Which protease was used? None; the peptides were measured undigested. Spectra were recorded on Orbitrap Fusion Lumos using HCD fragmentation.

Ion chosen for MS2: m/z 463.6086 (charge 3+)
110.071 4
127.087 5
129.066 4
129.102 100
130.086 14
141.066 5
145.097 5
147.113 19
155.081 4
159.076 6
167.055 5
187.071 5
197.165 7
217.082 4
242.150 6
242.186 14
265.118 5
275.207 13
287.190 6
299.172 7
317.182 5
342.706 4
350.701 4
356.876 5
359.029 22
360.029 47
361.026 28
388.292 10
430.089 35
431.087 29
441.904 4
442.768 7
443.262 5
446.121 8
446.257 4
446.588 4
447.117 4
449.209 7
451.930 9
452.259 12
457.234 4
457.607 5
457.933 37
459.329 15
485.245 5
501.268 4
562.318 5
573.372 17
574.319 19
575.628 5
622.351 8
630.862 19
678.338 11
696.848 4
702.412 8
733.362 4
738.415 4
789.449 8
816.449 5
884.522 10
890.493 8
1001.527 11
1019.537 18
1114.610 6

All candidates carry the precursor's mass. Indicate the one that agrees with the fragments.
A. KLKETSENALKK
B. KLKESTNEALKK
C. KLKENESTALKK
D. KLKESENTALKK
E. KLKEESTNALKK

A (KLKETSENALKK). Matched fragment ions of the b and y series: 17 for A, 13 for B, 12 for C, 12 for D and 15 for E.

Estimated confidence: high
Assigned peaks: 129.10 y1-H2O, 457.93 precursor-NH3^3, 574.32 y10^2, 147.11 y1, 630.86 y11^2, 1019.54 y9, 573.37 y5, 459.33 y4, 242.19 b2, 130.09 y1-NH3, 275.21 y2, 1001.53 b9, 388.29 y3, 789.45 y7, 622.35 y11-NH3^2, 890.49 y8, 702.41 y6, 299.17 int. NAL, 1114.61 b10, 287.19 y5^2, 457.61 precursor-H2O^3, 816.45 b7, 457.23 b8-NH3^2, 501.27 b9^2, 342.71 y6-H2O^2